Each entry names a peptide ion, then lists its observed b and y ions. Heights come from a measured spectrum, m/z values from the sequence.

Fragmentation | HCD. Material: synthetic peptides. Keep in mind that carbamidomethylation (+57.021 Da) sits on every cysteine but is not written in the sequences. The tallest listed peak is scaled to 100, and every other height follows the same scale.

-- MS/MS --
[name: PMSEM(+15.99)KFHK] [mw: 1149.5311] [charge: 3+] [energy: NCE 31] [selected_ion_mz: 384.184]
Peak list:
MZ:147.113 | rel:100 | ion:y1
MZ:229.101 | rel:36 | ion:b2
MZ:280.171 | rel:23 | ion:y4^2+
MZ:284.172 | rel:58 | ion:y2
MZ:316.133 | rel:23 | ion:b3
MZ:353.689 | rel:7 | ion:y5^2+
MZ:431.240 | rel:65 | ion:y3
MZ:445.175 | rel:11 | ion:b4
MZ:461.726 | rel:25 | ion:y7^2+
MZ:527.246 | rel:17 | ion:y8^2+
MZ:559.335 | rel:33 | ion:y4
MZ:835.413 | rel:7 | ion:y6
MZ:922.445 | rel:7 | ion:y7

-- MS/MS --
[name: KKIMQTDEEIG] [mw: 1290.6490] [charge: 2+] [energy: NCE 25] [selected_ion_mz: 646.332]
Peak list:
MZ:189.123 | rel:25 | ion:y2
MZ:257.197 | rel:3 | ion:b2
MZ:318.166 | rel:2 | ion:y3
MZ:370.281 | rel:6 | ion:b3
MZ:423.231 | rel:5 | ion:b7^2+
MZ:447.209 | rel:2 | ion:y4
MZ:487.752 | rel:5 | ion:b8^2+
MZ:501.322 | rel:6 | ion:b4
MZ:552.274 | rel:86 | ion:b9^2+
MZ:608.816 | rel:100 | ion:b10^2+
MZ:629.380 | rel:9 | ion:b5
MZ:663.283 | rel:2 | ion:y6
MZ:730.428 | rel:5 | ion:b6
MZ:791.342 | rel:3 | ion:y7
MZ:845.455 | rel:10 | ion:b7
MZ:922.382 | rel:2 | ion:y8
MZ:974.498 | rel:9 | ion:b8
MZ:1103.540 | rel:53 | ion:b9
MZ:1163.561 | rel:1 | ion:y10

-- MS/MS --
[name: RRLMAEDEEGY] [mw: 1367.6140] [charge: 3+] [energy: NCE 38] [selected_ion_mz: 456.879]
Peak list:
MZ:157.108 | rel:2 | ion:b2^2+
MZ:182.081 | rel:67 | ion:y1
MZ:239.103 | rel:11 | ion:y2
MZ:314.689 | rel:2 | ion:b5^2+
MZ:379.211 | rel:9 | ion:b6^2+
MZ:436.724 | rel:100 | ion:b7^2+
MZ:501.245 | rel:28 | ion:b8^2+
MZ:565.767 | rel:9 | ion:b9^2+
MZ:594.277 | rel:7 | ion:b10^2+
MZ:872.441 | rel:2 | ion:b7